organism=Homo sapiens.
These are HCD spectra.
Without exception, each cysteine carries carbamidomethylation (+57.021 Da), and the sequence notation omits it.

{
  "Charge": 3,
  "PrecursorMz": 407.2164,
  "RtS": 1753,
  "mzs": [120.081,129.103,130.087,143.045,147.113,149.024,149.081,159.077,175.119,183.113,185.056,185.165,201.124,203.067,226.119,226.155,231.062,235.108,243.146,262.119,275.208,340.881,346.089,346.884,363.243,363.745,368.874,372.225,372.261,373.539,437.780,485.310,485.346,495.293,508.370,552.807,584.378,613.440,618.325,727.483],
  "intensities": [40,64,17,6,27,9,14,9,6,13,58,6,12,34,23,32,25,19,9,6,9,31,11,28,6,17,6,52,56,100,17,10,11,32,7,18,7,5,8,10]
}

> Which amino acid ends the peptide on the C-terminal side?
K, that is, lysine.

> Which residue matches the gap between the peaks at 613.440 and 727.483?
The gap comes to 114.043. The residue that fits is asparagine (N), residue mass 114.043.

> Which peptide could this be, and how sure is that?
DDDFNKLPKK
Chance of being right: 0.99

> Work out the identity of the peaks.
immonium F (120.081) | y1-H2O+ (129.103) | y1-NH3+ (130.087) | y1+ (147.113) | a2+ (203.067) | b2+ (231.062) | y2+ (275.208) | b3+ (346.089) | y9+++ (368.874) | y3+ (372.261) | y7++ (437.780) | y4+ (485.346) | y8++ (495.293) | y9++ (552.807) | y5+ (613.440) | y6+ (727.483)